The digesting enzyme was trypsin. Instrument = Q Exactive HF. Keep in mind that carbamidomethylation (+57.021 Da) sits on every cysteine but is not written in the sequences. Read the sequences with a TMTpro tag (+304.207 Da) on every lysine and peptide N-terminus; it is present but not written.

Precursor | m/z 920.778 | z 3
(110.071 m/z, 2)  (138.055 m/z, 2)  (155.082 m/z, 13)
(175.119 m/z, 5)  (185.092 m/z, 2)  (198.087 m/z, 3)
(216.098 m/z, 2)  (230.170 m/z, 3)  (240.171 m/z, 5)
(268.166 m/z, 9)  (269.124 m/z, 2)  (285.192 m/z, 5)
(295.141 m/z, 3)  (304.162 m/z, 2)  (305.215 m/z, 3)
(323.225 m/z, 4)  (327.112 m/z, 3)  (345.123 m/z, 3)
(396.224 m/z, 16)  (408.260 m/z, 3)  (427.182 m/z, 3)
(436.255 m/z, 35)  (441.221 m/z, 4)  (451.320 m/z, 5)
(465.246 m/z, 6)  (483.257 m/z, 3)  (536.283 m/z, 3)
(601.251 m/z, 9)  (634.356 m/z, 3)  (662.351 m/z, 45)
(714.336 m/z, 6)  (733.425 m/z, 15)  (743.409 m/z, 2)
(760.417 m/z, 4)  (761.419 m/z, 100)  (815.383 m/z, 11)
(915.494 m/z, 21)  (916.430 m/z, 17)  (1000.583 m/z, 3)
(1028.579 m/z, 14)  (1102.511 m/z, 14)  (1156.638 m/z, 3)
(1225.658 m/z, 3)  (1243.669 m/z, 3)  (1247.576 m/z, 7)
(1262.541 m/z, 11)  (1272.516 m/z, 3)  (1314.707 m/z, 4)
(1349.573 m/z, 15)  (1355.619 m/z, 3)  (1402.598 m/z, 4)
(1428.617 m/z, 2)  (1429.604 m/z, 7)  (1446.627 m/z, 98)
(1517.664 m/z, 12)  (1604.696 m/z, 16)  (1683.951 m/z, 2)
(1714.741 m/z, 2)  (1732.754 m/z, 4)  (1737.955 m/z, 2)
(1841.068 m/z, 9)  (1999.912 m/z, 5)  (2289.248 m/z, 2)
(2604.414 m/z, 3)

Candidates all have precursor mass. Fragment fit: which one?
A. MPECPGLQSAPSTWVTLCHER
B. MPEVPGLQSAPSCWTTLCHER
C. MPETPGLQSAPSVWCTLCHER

Best fit: B

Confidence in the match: confident, 99%
Peak identities:
  175.119 y1
  304.162 y2
  441.221 y3
  601.251 y4
  714.336 y5
  815.383 y6
  916.430 y7
  1102.511 y8
  1262.541 y9
  1349.573 y10
  1446.627 y11
  1517.664 y12
  1604.696 y13
  1732.754 y14
  1999.912 y17
  436.255 b1
  662.351 b3
  761.419 b4
  915.494 b6
  1028.579 b7
  1156.638 b8
  1243.669 b9
  1314.707 b10
  1428.617 y11-H2O
  1429.604 y11-NH3
  1714.741 y14-H2O
  743.409 b4-H2O
  1225.658 b9-H2O
  408.260 a1
  634.356 a3
  733.425 a4
  1000.583 a7
  155.082 internal PG
  185.092 internal PS
  198.087 internal QS-H2O
  216.098 internal QS
  268.166 internal PGL
  327.112 internal PSC-H2O
  345.123 internal PSC
  396.224 internal PGLQ
  483.257 internal PGLQS
  110.071 H immonium
  305.215 whole tag